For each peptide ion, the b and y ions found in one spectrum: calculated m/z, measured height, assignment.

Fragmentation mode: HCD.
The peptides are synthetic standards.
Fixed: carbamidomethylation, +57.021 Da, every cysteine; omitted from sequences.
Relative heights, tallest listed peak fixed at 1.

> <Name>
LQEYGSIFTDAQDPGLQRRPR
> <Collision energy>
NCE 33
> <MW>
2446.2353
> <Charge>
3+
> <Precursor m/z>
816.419
idx	peak_mz	Rel. Int.	assignment
1	175.119	0.03	y1
2	242.150	0.19	b2
3	272.172	0.04	y2
4	371.193	0.08	b3
5	490.299	1.00	y8(2+)
6	647.360	0.15	y11(2+)
7	704.874	0.02	y12(2+)
8	755.398	0.03	y13(2+)
9	828.932	0.07	y14(2+)
10	885.474	0.03	y15(2+)
11	928.990	0.04	y16(2+)
12	957.501	0.09	y17(2+)
13	979.591	0.15	y8
14	1039.032	0.10	y18(2+)
15	1103.554	0.12	y19(2+)

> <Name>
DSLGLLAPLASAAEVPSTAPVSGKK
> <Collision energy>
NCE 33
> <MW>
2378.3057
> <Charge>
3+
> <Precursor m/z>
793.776
idx	peak_mz	Rel. Int.	assignment
1	147.113	0.03	y1
2	203.066	0.16	b2
3	275.208	0.01	y2
4	308.195	0.03	y6(2+)
5	316.150	0.12	b3
6	332.229	0.04	y3
7	373.172	0.58	b4
8	419.261	0.10	y4
9	486.256	0.28	b5
10	518.330	0.01	y5
11	535.814	0.02	y11(2+)
12	599.340	0.08	b6
13	600.335	0.03	y12(2+)
14	615.382	0.34	y6
15	670.377	0.06	b7
16	671.372	0.02	y14(2+)
17	686.420	0.08	y7
18	714.888	0.01	y15(2+)
19	750.407	0.03	y16(2+)
20	767.430	0.01	b8
21	787.467	0.05	y8
22	806.949	0.01	y17(2+)
23	855.475	0.34	y18(2+)
24	874.499	0.06	y9
25	890.994	0.17	y19(2+)
26	947.536	0.07	y20(2+)
27	951.551	0.01	b10
28	971.552	1.00	y10
29	1004.078	0.02	y21(2+)
30	1032.589	0.03	y22(2+)
31	1070.620	0.17	y11
32	1180.657	0.01	b13
33	1199.663	0.11	y12
34	1270.700	0.17	y13
35	1341.737	0.08	y14
36	1428.769	0.12	y15
37	1499.806	0.05	y16
38	1612.891	0.01	y17
39	1709.943	0.04	y18

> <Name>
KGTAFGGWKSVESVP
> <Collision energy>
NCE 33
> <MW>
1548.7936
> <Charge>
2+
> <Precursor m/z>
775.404
idx	peak_mz	Rel. Int.	assignment
1	116.071	1.00	y1
2	186.124	0.08	b2
3	215.139	0.26	y2
4	358.208	0.21	b4
5	467.251	0.11	b9(2+)
6	505.277	0.26	b5
7	510.767	0.14	b10(2+)
8	560.301	0.11	b11(2+)
9	562.298	0.11	b6
10	619.320	0.26	b7
11	624.822	0.23	b12(2+)
12	668.338	0.25	b13(2+)
13	711.357	0.12	y14(2+)
14	717.872	0.23	b14(2+)
15	805.399	0.75	b8
16	933.494	0.34	b9
17	1248.637	0.13	b12

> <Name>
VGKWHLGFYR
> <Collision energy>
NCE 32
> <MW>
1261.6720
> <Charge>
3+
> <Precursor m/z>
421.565
idx	peak_mz	Rel. Int.	assignment
1	157.097	0.04	b2
2	175.119	0.14	y1
3	285.192	0.01	b3
4	304.669	0.03	b5(2+)
5	328.182	0.01	y5(2+)
6	338.182	0.06	y2
7	361.211	0.01	b6(2+)
8	396.711	0.35	y6(2+)
9	471.271	0.01	b4
10	485.251	0.10	y3
11	489.751	0.24	y7(2+)
12	542.272	1.00	y4
13	544.787	0.01	b9(2+)
14	553.798	0.07	y8(2+)
15	582.309	0.46	y9(2+)
16	608.330	0.09	b5
17	655.356	0.76	y5
18	792.415	0.60	y6
19	978.494	0.27	y7

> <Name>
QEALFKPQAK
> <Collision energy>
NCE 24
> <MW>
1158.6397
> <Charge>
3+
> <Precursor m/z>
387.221
idx	peak_mz	Rel. Int.	assignment
1	147.113	0.06	y1
2	218.150	0.06	y2
3	222.134	0.12	y4(2+)
4	258.108	0.03	b2
5	286.182	0.12	y5(2+)
6	329.146	0.02	b3
7	346.208	0.03	y3
8	359.716	0.49	y6(2+)
9	416.258	0.37	y7(2+)
10	442.230	0.01	b4
11	443.261	1.00	y4
12	451.777	0.50	y8(2+)
13	516.298	0.07	y9(2+)
14	571.356	0.16	y5
15	589.298	0.01	b5
16	718.425	0.20	y6
17	814.446	0.01	b7
18	831.509	0.02	y7
19	902.546	0.01	y8

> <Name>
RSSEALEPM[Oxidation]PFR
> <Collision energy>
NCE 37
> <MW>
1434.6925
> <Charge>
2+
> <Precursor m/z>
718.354
idx	peak_mz	Rel. Int.	assignment
1	175.119	0.58	y1
2	244.140	0.06	b2
3	331.172	0.02	b3
4	387.193	0.02	b7(2+)
5	419.240	0.23	y3
6	435.719	0.03	b8(2+)
7	460.215	0.18	b4
8	531.252	0.13	b5
9	644.336	0.24	b6
10	663.328	0.17	y5
11	773.379	1.00	b7
12	870.432	0.08	b8
13	976.492	0.04	y8
14	1017.467	0.07	b9
15	1192.567	0.02	y10
16	1261.588	0.03	b11

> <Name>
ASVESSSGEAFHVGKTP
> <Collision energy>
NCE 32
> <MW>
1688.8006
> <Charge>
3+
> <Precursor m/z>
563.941
idx	peak_mz	Rel. Int.	assignment
1	116.071	1.00	y1
2	159.076	0.39	b2
3	217.118	0.56	y2
4	258.145	0.11	b3
5	319.685	0.03	y6(2+)
6	345.213	0.03	y3
7	387.187	0.13	b4
8	393.219	0.01	y7(2+)
9	402.235	0.20	y4
10	428.737	0.04	y8(2+)
11	474.219	0.01	b5
12	493.259	0.03	y9(2+)
13	501.303	0.11	y5
14	521.769	0.11	y10(2+)
15	565.285	0.19	y11(2+)
16	608.801	0.21	y12(2+)
17	638.362	0.16	y6
18	652.318	0.47	y13(2+)
19	716.839	0.31	y14(2+)
20	766.373	0.05	y15(2+)
21	785.430	0.07	y7
22	809.889	0.01	y16(2+)
23	856.468	0.12	y8
24	985.510	0.04	y9
25	1042.532	0.13	y10
26	1052.453	0.01	b11
27	1129.564	0.10	y11
28	1216.596	0.11	y12
29	1303.628	0.04	y13

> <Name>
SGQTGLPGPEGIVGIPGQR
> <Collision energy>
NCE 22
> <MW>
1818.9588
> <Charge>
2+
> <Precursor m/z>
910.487
idx	peak_mz	Rel. Int.	assignment
1	175.119	0.02	y1
2	273.119	0.01	b3
3	360.199	0.01	y3
4	374.167	0.02	b4
5	431.188	0.04	b5
6	457.252	0.53	y4
7	544.273	0.36	b6
8	570.336	0.01	y5
9	627.357	0.11	y6
10	638.854	0.37	y13(2+)
11	641.325	0.02	b7
12	695.396	0.03	y14(2+)
13	698.347	0.02	b8
14	723.907	0.02	y15(2+)
15	726.426	0.05	y7
16	774.431	0.05	y16(2+)
17	838.460	0.02	y17(2+)
18	839.510	0.01	y8
19	866.971	0.01	y18(2+)
20	896.531	0.03	y9
21	924.442	0.02	b10
22	981.464	0.01	b11
23	1094.548	0.03	b12
24	1122.627	0.05	y11
25	1179.648	0.04	y12
26	1193.616	0.08	b13
27	1250.638	0.02	b14
28	1276.701	1.00	y13
29	1363.722	0.31	b15
30	1389.785	0.01	y14
31	1446.806	0.03	y15
32	1460.774	0.01	b16
33	1547.854	0.01	y16
34	1645.854	0.01	b18

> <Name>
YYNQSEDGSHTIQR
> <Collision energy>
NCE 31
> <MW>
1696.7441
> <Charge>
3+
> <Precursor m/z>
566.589
idx	peak_mz	Rel. Int.	assignment
1	175.119	0.19	y1
2	303.178	0.22	y2
3	327.134	0.37	b2
4	327.688	0.11	y5(2+)
5	371.204	0.03	y6(2+)
6	399.714	0.28	y7(2+)
7	416.262	0.20	y3
8	441.177	0.11	b3
9	457.228	0.23	y8(2+)
10	517.309	0.39	y4
11	521.749	0.16	y9(2+)
12	565.265	0.77	y10(2+)
13	569.235	0.02	b4
14	629.295	0.25	y11(2+)
15	654.368	0.21	y5
16	656.267	0.01	b5
17	686.316	1.00	y12(2+)
18	698.294	0.01	b12(2+)
19	741.400	0.09	y6
20	767.848	0.29	y13(2+)
21	798.422	0.30	y7
22	913.449	0.27	y8
23	957.358	0.01	b8
24	1042.491	0.20	y9
25	1129.523	0.41	y10
26	1257.582	0.02	y11

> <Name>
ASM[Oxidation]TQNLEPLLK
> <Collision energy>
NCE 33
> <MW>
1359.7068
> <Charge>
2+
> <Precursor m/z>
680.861
idx	peak_mz	Rel. Int.	assignment
1	147.113	0.29	y1
2	159.076	0.04	b2
3	260.197	0.24	y2
4	306.112	0.06	b3
5	373.281	0.05	y3
6	407.159	0.05	b4
7	470.334	1.00	y4
8	528.308	0.01	y9(2+)
9	535.218	0.02	b5
10	599.376	0.14	y5
11	601.826	0.01	y10(2+)
12	649.261	0.01	b6
13	712.460	0.10	y6
14	762.345	0.02	b7
15	826.503	0.20	y7
16	954.562	0.09	y8
17	1055.609	0.16	y9
18	1202.645	0.01	y10

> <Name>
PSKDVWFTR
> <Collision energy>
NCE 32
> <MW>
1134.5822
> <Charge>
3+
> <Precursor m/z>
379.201
idx	peak_mz	Rel. Int.	assignment
1	157.097	0.05	b3(2+)
2	175.119	0.30	y1
3	185.092	0.04	b2
4	212.121	0.02	y3(2+)
5	214.611	0.05	b4(2+)
6	264.145	0.01	b5(2+)
7	276.167	0.34	y2
8	305.161	0.01	y4(2+)
9	313.187	0.05	b3
10	357.184	0.02	b6(2+)
11	412.208	0.01	y6(2+)
12	423.235	1.00	y3
13	428.214	0.17	b4
14	476.256	0.02	y7(2+)
15	519.772	0.01	y8(2+)
16	527.282	0.04	b5
17	609.314	0.32	y4
18	708.383	0.10	y5
19	713.362	0.01	b6
20	823.410	0.20	y6